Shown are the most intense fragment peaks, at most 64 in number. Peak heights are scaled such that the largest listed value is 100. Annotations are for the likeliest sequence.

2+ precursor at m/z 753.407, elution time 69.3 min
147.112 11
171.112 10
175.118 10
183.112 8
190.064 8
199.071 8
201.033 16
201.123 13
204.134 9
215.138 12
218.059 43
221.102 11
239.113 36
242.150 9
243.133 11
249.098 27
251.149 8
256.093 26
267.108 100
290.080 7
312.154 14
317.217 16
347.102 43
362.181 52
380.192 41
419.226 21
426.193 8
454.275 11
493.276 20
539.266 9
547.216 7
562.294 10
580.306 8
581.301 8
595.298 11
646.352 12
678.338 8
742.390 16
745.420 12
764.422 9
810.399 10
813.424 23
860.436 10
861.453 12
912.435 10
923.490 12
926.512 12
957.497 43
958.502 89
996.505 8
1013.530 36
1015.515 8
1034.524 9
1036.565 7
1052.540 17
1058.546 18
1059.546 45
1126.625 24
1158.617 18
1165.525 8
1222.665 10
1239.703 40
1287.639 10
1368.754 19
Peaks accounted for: 147.112 [y1 +K]; 204.134 [y2 +G]; 317.217 [y3 +L]; 454.275 [y4 +H]; 742.390 [y7 +SSN]; 813.424 [y8 +A]; 926.512 [y9 +L]; 1013.530 [y10 +S]; 1126.625 [y11 +L]; 1239.703 [y12 +L]; 1368.754 [y13 +E]; 267.108 [b2 +HE]; 380.192 [b3 +L]; 493.276 [b4 +L]; 580.306 [b5 +S]; 764.422 [b7 +LA]; 1052.540 [b10 +SSN]; 595.298 [b11(2+) +H]; 996.505 [y10-NH3]; 1222.665 [y12-NH3]; 249.098 [b2-H2O]; 362.181 [b3-H2O]; 562.294 [b5-H2O]; 1034.524 [b10-H2O]; 239.113 [a2]; 171.112 [internal LG]; 183.112 [internal LS-H2O]; 201.123 [internal LS]; 215.138 [internal EL-CO]; 243.133 [internal EL]; 251.149 [internal HL]
Peptide: HELLSLASSNHLGK [very high]
PTMs: none
Intensity explained: 52%
Backbone bonds with an ion: 11 of 13
Protein's organism: Homo sapiens

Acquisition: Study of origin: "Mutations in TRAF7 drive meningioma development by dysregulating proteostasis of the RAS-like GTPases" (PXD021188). Taxonomy: Homo sapiens. Tryptic digests of meningeal cells; about 3 µg peptides on an Ultimate 3000 RSLCnano with in-house C18 column and 140 min gradient, coupled to a Q Exactive HF; data-dependent top-16 acquisition, positive mode, HCD. The sample: material: primary meningeal cells; extract: tryptic digest, total proteome. Enzyme used for proteolysis: trypsin. Data were collected on Q Exactive HF.